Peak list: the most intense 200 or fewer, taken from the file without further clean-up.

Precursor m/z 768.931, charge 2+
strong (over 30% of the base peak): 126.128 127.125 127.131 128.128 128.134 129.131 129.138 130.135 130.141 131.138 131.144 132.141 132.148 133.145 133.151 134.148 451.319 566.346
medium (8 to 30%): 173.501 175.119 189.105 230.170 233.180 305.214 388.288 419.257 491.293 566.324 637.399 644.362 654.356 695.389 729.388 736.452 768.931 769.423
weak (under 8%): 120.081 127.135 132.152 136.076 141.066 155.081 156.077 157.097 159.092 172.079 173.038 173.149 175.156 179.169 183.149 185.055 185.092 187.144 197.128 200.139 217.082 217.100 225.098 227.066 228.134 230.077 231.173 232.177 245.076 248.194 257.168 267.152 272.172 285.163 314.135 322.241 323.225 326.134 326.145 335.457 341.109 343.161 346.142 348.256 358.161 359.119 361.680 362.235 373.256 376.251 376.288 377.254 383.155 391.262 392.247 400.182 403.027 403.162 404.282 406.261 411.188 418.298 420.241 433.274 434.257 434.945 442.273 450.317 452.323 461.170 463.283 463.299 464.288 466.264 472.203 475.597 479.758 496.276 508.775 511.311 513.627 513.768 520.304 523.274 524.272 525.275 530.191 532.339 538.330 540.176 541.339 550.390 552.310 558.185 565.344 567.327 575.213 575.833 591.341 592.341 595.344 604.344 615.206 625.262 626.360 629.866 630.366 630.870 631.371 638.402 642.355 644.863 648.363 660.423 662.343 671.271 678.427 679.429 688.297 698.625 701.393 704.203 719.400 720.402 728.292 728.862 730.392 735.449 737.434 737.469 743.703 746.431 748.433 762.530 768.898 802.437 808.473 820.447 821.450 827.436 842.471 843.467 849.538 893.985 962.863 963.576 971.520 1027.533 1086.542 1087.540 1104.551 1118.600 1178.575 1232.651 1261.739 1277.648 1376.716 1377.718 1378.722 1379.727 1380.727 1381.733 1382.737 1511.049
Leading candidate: [TMTpro]-NFYLEDK[TMTpro], probability 0.99
Monoisotopic mass: 1535.8481 Da
Intensity explained: 70%
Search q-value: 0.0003
Residues the ladder does not order: none
Peak annotations:
129.138: reporter ion
130.141: reporter ion
132.141: reporter ion
132.148: reporter ion
131.144: reporter ion
128.134: reporter ion
127.125: reporter ion
127.131: reporter ion
129.131: reporter ion
126.128: reporter ion
451.319: y1
130.135: reporter ion
128.128: reporter ion
133.151: reporter ion
134.148: reporter ion
133.145: reporter ion
131.138: reporter ion
566.346: y2
305.214: intact tag
768.931: precursor++
419.257: b1
729.388: b3
695.389: y3
566.324: b2
971.520: b5
1086.542: b6
701.393: a3
842.471: b4
452.323: y1 13C
808.473: y4
538.330: a2
136.076: imm. Y
120.081: imm. F
843.467: b4 13C
358.161: internal LED
1087.540: b6 13C
567.327: b2 13C
1118.600: y6
127.135: reporter ion
391.262: a1
132.152: reporter ion
730.392: b3 13C

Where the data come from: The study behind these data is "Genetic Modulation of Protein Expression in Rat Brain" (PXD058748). Sample organism: Rattus norvegicus. Protein digestion was performed with trypsin. The mass spectrometer used was Orbitrap Fusion, with HCD as the fragmentation method.